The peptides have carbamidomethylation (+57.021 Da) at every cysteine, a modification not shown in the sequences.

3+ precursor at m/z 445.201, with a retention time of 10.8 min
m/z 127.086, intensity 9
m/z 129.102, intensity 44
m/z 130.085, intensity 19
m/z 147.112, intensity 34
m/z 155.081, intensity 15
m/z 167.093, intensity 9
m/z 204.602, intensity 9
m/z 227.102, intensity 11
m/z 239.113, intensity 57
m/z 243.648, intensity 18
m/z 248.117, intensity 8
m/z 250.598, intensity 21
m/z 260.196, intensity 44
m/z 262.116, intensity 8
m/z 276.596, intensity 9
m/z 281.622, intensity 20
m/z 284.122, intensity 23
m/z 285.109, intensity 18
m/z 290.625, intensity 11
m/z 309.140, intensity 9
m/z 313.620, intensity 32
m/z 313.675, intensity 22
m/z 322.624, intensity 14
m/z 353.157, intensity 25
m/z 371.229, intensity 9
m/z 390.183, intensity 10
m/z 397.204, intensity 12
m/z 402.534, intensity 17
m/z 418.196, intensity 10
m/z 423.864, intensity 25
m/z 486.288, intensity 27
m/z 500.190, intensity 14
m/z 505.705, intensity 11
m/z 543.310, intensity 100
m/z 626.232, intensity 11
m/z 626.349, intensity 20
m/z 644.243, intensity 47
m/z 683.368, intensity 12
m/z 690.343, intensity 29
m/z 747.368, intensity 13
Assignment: THNM(ox)SGM(ox)GPELK
Certainty: 0.99
Next best: -
Elemental formula: C53H88N16O20S2; Bonds covered: 9 of 11; Taxon: Caenorhabditis elegans; Residues the ladder does not order: T1-H2, P9-E10
Peak identities:
- GP-CO internal, 127.086
- y1-H2O, 129.102
- y1-NH3, 130.085
- y1, 147.112
- GP internal, 155.081
- PE internal, 227.102
- b2, 239.113
- y4^2, 243.648
- b4^2, 250.598
- y2, 260.196
- GPE internal, 284.122
- b5-H2O^2, 285.109
- b6-H2O^2, 313.620
- b6^2, 322.624
- b3, 353.157
- y3-H2O, 371.229
- GPEL internal, 397.204
- p-CH4SO^3, 423.864
- y4, 486.288
- b4, 500.190
- y5, 543.310
- b6-H2O, 626.232
- y6-CH4SO, 626.349
- b6, 644.243
- y7-CH4SO, 683.368
- y6, 690.343
- y7, 747.368

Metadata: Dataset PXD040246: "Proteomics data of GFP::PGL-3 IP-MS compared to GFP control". The sample was taken from Caenorhabditis elegans. Recorded for this sample: material: embryos; treatment: heat stress (26 °C); extract: GFP-Trap immunoprecipitation. Digestion enzyme: trypsin. Fragmentation by HCD; spectra measured on Orbitrap Exploris 480.